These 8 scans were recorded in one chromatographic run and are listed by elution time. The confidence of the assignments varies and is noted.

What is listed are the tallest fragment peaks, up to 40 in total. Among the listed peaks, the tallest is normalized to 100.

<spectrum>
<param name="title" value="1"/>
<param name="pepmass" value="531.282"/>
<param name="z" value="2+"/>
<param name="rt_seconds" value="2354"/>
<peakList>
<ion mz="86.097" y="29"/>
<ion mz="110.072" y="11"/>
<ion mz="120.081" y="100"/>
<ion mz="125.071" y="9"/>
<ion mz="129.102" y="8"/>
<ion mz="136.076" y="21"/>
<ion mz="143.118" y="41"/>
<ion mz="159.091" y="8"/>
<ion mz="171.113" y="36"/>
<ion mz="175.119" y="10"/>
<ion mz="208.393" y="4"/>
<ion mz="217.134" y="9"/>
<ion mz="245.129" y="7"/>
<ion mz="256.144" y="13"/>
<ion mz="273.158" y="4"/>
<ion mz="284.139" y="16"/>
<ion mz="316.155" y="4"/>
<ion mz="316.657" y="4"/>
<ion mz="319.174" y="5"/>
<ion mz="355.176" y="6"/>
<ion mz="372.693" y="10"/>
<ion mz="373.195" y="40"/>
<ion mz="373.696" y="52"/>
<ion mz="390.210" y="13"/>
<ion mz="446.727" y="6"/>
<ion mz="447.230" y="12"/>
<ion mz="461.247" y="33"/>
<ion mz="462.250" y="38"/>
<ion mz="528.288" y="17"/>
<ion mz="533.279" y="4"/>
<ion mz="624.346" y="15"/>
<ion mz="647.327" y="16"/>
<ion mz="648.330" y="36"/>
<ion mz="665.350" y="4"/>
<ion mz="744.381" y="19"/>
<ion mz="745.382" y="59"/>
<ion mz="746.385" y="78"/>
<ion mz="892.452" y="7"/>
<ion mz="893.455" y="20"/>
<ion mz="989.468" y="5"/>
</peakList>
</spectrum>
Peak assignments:
y1: 175.119
y3: 319.174
y4: 390.210
y5: 461.247
y6: 647.327
y7: 744.381
y7 2+: 372.693
b2: 171.113
a2: 143.118
internal PWA: 355.176
immonium F: 120.081
immonium W: 159.091
Sequence: AVFPWAASGR - very high, 99%

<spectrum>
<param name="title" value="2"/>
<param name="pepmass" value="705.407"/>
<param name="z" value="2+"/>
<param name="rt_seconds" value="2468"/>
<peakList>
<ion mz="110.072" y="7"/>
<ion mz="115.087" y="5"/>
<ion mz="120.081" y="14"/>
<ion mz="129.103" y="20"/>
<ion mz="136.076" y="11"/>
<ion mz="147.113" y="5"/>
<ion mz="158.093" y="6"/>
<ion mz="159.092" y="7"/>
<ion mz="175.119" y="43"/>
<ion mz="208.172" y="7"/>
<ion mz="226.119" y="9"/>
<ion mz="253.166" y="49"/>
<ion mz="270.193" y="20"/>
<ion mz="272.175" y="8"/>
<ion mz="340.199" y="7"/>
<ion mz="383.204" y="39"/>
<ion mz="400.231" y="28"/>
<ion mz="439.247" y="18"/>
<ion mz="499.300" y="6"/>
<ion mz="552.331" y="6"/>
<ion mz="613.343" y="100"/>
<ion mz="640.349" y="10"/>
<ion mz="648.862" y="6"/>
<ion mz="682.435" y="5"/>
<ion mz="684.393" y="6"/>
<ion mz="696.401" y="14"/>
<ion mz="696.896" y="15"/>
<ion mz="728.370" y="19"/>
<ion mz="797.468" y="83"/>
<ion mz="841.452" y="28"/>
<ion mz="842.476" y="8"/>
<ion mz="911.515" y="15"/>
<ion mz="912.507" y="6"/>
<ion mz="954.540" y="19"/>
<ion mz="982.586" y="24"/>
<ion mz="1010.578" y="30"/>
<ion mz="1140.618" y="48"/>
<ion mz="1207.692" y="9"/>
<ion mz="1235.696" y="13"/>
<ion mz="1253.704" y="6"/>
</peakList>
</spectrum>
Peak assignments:
y1: 175.119
y4: 400.231
y5: 499.300
y6: 613.343
y7: 728.370
y8: 841.452
y9: 954.540
y10: 1140.618
y11 2+: 648.862
b2: 270.193
b5: 682.435
b6: 797.468
b7: 911.515
b8: 1010.578
b11: 1235.696
y1-NH3: 158.093
y4-NH3: 383.204
y11-NH3 2+: 640.349
b2-NH3: 253.166
b3-NH3: 439.247
b4-NH3: 552.331
a8: 982.586
a11: 1207.692
parent-H2O 2+: 696.401
parent-NH3 2+: 696.896
internal PGA: 226.119
immonium W: 159.092
Sequence: IRWILDNVPGAR - very high, 99%

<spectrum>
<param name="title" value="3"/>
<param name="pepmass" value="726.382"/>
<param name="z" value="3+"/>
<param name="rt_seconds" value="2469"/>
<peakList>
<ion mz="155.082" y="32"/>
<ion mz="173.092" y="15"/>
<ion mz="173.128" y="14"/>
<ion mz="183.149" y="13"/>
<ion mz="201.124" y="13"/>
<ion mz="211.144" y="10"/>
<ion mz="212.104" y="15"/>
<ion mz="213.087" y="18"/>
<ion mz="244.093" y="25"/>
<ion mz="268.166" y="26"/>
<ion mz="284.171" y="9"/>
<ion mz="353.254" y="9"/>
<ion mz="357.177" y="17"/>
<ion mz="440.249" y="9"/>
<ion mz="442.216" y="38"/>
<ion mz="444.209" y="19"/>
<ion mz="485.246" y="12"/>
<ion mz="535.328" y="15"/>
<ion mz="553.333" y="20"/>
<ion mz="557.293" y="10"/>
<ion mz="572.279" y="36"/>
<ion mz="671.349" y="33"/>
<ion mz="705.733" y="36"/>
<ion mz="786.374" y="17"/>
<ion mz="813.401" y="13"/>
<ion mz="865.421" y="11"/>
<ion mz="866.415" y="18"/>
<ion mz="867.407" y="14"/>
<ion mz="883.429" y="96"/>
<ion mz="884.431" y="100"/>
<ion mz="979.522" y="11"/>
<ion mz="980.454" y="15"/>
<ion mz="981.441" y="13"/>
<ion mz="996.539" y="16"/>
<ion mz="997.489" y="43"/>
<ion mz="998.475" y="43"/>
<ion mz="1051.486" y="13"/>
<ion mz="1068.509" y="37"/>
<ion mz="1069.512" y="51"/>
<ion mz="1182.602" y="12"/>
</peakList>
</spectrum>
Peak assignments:
y2: 284.171
y4: 485.246
y5: 572.279
y6: 671.349
y7: 786.374
y8: 883.429
y8 2+: 442.216
y10: 1068.509
b2: 173.092
b5: 440.249
b6: 553.333
b10: 996.539
y8-H2O: 865.421
y9-NH3: 980.454
y10-NH3: 1051.486
b2-H2O: 155.082
b3-H2O: 212.104
b6-H2O: 535.328
b10-NH3: 979.522
internal LS-CO: 173.128
internal PL-CO: 183.149
internal LS: 201.124
internal PL: 211.144
internal PD: 213.087
internal DQ: 244.093
internal GPL: 268.166
internal IDQ: 357.177
internal SIDQ: 444.209
y8 isotope: 884.431
Sequence: ATGPLLSIDQIANPDVSSNHK - very high, 99%

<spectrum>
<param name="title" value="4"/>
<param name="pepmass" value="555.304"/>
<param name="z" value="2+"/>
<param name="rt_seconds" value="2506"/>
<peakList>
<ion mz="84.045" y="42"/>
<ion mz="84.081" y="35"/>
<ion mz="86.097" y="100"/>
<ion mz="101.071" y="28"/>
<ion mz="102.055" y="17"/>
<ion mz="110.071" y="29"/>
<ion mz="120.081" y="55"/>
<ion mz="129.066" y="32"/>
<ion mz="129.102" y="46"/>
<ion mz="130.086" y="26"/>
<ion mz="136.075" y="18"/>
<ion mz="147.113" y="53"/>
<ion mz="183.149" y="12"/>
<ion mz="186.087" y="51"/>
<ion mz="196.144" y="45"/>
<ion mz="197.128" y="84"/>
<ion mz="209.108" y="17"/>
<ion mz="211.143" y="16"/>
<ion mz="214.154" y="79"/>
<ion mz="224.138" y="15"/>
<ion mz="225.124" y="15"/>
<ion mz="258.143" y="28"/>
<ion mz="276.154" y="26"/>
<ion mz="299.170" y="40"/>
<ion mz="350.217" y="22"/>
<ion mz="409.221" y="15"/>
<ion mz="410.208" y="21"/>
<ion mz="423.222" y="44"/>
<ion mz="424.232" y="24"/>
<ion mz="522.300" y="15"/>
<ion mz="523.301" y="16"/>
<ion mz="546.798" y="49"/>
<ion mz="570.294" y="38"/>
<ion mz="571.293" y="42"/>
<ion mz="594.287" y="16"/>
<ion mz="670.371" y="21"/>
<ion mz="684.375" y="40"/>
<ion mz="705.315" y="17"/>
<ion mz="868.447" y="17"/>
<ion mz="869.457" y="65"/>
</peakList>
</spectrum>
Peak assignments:
y1: 147.113
y2: 276.154
y3: 423.222
y4: 570.294
y7: 868.447
b3: 299.170
y1-H2O: 129.102
y1-NH3: 130.086
y2-H2O: 258.143
b2-H2O: 224.138
b2-NH3: 225.124
b4-H2O: 409.221
b4-NH3: 410.208
b5-H2O: 522.300
a1: 101.071
a2: 214.154
internal GQ: 186.087
immonium E-H2O: 84.045
immonium K-NH3: 84.081
immonium L/I: 86.097
immonium E: 102.055
immonium F: 120.081
Sequence: QIGQIFFEK - very high, 99%

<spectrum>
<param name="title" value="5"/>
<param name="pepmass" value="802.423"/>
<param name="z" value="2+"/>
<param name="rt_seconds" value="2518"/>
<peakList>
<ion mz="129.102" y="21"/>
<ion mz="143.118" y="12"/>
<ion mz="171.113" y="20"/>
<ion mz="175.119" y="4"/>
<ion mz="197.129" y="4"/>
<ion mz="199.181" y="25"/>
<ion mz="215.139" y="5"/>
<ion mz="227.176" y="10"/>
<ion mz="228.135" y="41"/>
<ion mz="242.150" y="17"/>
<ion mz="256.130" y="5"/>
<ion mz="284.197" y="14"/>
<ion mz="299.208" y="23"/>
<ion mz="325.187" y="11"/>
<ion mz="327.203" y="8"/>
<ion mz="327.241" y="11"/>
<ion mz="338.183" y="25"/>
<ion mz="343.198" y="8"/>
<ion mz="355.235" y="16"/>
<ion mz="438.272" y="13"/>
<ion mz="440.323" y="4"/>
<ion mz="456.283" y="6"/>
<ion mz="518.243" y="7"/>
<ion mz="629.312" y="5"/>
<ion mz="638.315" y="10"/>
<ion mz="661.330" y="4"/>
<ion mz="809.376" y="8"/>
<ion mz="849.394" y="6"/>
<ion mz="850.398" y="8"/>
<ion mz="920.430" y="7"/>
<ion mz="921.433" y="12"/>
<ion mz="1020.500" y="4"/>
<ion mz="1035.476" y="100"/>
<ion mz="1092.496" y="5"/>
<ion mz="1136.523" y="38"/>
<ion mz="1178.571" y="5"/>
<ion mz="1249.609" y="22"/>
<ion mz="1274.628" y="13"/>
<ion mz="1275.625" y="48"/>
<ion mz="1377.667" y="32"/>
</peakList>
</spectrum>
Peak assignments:
y1: 175.119
y2: 338.183
y6: 809.376
y8: 1035.476
y8 2+: 518.243
y9: 1136.523
y10: 1249.609
y12: 1377.667
b2: 227.176
b3: 284.197
b4: 355.235
a2: 199.181
a4: 327.241
internal IG-CO: 143.118
internal IG: 171.113
internal LT-H2O: 197.129
internal LT: 215.139
internal LN: 228.135
internal IGA: 242.150
internal GALT: 343.198
Sequence: LIGALTPELNEDYR - very high, 99%

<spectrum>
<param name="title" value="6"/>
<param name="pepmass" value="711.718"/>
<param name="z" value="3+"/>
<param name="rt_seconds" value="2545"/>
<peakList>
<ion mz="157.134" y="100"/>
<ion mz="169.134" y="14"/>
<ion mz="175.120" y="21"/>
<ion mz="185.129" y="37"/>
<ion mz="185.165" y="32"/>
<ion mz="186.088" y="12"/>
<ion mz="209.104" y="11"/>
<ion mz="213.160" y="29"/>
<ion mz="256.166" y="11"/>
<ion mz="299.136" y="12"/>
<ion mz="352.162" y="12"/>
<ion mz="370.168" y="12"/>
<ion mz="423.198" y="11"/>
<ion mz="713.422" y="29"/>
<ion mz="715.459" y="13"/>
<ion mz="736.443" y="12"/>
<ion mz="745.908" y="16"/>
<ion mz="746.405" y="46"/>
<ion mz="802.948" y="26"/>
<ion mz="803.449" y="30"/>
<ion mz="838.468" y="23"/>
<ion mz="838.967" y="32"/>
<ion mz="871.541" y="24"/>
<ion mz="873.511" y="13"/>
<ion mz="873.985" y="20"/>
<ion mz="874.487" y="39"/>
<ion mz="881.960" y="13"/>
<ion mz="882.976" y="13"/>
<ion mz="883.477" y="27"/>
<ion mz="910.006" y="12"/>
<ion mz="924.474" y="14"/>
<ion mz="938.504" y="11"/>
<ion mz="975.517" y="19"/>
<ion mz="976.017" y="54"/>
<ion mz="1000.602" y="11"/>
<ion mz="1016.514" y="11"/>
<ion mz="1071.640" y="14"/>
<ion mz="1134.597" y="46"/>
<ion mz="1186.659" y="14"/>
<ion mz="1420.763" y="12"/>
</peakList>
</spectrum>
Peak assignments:
y1: 175.120
y6: 715.459
y8: 871.541
y14 2+: 745.908
b4-H2O: 299.136
b5-H2O: 370.168
Sequence: GGTTAAALASFDAQGVKEAIVR - low, 60%; other - low, 40%

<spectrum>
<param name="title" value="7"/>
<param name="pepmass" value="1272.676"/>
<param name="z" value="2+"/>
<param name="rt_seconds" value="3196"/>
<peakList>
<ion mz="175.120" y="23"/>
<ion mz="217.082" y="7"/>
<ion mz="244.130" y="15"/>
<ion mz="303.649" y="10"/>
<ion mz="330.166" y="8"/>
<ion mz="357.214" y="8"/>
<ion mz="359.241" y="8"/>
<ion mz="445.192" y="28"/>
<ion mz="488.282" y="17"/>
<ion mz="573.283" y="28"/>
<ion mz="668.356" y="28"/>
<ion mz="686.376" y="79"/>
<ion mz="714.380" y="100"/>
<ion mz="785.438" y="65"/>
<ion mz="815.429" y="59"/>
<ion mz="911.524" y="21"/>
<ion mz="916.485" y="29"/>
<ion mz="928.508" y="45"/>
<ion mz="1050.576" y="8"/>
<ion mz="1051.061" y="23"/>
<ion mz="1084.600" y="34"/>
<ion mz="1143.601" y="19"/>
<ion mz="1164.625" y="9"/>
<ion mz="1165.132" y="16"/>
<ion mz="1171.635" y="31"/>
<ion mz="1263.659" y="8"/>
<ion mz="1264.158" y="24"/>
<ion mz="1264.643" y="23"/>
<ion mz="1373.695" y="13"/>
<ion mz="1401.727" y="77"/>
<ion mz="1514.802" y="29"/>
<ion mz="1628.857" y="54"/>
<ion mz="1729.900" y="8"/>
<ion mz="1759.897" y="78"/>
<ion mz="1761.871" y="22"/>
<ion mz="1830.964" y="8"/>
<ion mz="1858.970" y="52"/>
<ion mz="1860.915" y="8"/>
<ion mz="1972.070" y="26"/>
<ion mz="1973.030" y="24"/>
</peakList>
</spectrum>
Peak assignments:
y1: 175.120
y3: 359.241
y4: 488.282
y6: 714.380
y7: 815.429
y8: 928.508
y10: 1084.600
y11: 1171.635
y13: 1401.727
y14: 1514.802
y15: 1628.857
y16: 1759.897
y17: 1858.970
y18: 1972.070
y19 2+: 1050.576
y21 2+: 1164.625
b2: 217.082
b3: 330.166
b4: 445.192
b5: 573.283
b6: 686.376
b7: 785.438
b8: 916.485
b10: 1143.601
b12: 1373.695
b16: 1729.900
b17: 1830.964
b6-H2O: 668.356
parent-H2O 2+: 1263.659
parent-NH3 2+: 1264.158
internal DK: 244.130
internal LDK: 357.214
y21 2+ isotope: 1165.132
Sequence: TDLDKLVMNIETSGVITPEEAIR - very high, 99%

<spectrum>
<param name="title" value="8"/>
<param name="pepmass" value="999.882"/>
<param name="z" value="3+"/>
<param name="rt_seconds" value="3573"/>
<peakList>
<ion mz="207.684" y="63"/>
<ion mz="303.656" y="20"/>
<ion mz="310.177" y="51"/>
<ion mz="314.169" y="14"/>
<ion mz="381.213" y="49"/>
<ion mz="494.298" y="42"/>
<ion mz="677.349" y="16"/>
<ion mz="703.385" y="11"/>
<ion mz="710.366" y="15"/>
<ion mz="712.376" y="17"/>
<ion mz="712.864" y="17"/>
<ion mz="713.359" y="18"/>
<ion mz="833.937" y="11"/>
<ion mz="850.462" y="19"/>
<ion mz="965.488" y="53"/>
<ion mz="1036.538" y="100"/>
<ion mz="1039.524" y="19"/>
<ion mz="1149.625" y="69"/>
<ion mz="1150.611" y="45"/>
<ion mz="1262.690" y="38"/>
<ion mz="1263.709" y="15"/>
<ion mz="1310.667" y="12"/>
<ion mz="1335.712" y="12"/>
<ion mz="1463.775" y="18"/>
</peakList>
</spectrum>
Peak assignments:
y2: 310.177
y3: 381.213
y4: 494.298
y7: 850.462
y8: 965.488
y9: 1036.538
y10: 1149.625
y11: 1262.690
y28 2+: 1463.775
b27-H2O 2+: 1335.712
internal AIE: 314.169
Sequence: ALKPGAGGELQLTDAIEALLADEQVLAYK - high, 90%

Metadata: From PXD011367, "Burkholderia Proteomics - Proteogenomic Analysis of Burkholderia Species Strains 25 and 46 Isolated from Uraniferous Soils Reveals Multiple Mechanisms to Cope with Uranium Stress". Taxonomy: Burkholderia sp. H5.7(2011). The sample: strain: SRS-46; genome: SAMN08567954; material: cells; treatment: untreated (no uranium); dose: 0 µM uranium; time: 1 day; medium: 4 M medium with 0.04% yeast extract. Enzyme used for proteolysis: trypsin. Tandem mass spectra were obtained on Q Exactive.